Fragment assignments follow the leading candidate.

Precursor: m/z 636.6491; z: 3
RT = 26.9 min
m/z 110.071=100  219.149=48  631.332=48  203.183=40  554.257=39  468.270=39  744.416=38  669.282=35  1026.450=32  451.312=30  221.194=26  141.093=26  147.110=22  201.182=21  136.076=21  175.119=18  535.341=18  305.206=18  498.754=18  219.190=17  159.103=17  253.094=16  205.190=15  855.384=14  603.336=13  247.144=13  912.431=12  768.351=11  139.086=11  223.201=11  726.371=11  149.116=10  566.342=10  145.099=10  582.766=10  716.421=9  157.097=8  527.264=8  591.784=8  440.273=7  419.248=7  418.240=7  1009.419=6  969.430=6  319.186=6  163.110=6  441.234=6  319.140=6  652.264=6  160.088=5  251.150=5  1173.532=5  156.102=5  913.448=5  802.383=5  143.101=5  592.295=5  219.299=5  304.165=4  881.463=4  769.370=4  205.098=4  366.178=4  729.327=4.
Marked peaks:
451.312 → y1
566.342 → y2
726.371 → y3
912.431 → y5
582.766 → y7^2
468.270 → b1
631.332 → b2
744.416 → b3
881.463 → b4
441.234 → b4^2
498.754 → b5^2
527.264 → b6^2
591.784 → b7^2
440.273 → a1
603.336 → a2
716.421 → a3
110.071 → immonium H
136.076 → immonium Y
Likeliest peptide: [+304.2054]-YYLHDGEC[+57.0215]DK[+304.2054]
ID confidence: 0.99
Precursor error: -4.7 ppm | Intensity explained: 39% | Bonds covered: 9 of 9 | Observed mass: 1906.925 Da | Residues whose order the peaks leave open: none

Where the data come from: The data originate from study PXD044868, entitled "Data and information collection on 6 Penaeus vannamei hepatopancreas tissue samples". Sampled organism(s): Penaeus vannamei. Recorded for this sample: material: hepatopancreas; treatment: white spot syndrome virus infection; time: 12 h post infection. Enzymatic digestion was performed using trypsin. The spectra were recorded on Q Exactive HF.